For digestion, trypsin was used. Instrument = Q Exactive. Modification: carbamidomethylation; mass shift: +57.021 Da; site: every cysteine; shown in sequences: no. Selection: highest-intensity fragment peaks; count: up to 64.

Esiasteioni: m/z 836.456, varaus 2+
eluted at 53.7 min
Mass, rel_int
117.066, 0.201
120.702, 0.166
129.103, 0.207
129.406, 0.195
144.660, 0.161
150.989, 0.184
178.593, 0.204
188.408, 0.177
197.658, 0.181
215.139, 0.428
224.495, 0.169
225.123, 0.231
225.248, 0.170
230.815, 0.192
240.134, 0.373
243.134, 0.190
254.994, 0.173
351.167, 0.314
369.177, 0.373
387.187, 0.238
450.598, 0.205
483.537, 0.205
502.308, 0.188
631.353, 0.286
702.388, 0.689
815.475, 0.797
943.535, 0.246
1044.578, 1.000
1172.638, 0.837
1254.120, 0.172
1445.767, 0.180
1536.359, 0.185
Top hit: EIGSLQTQLAEAQRK (prob. 0.99)
PTMs: none | Explained intensity: 60% | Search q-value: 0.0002 | Order not fixed by the main ion series: E1-I2, G3-S4, A12-K15
Peaks accounted for: 502.308 -> y4, 631.353 -> y5, 702.388 -> y6, 815.475 -> y7, 943.535 -> y8, 1044.578 -> y9, 1172.638 -> y10, 243.134 -> b2, 387.187 -> b4, 129.103 -> y1-H2O, 225.123 -> b2-H2O, 369.177 -> b4-H2O, 215.139 -> a2